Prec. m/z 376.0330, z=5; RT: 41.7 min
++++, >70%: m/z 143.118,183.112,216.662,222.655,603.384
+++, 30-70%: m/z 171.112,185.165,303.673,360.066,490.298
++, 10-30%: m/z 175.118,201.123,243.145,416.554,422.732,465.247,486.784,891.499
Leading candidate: LVDHKVAVAGIAVITNKK
Probability: 0.60
Runners-up: something unlisted (0.40)
Fragment matches: a2 (185.17) | b4 (465.25) | b10-H2O++ (486.78) | y4 (490.30) | y5 (603.38)

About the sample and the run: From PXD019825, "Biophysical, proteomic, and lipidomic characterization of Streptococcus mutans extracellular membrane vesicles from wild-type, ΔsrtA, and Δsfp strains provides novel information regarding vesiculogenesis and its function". Sample species: Streptococcus mutans serotype C. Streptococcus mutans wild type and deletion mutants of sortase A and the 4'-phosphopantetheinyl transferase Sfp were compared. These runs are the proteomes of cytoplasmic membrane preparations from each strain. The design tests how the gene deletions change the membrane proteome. Conditions of this sample: material: cytoplasmic membrane; medium: Terleckyj defined medium; genotype: wild type. Proteolysis: trypsin. Which instrument? Q Exactive HF.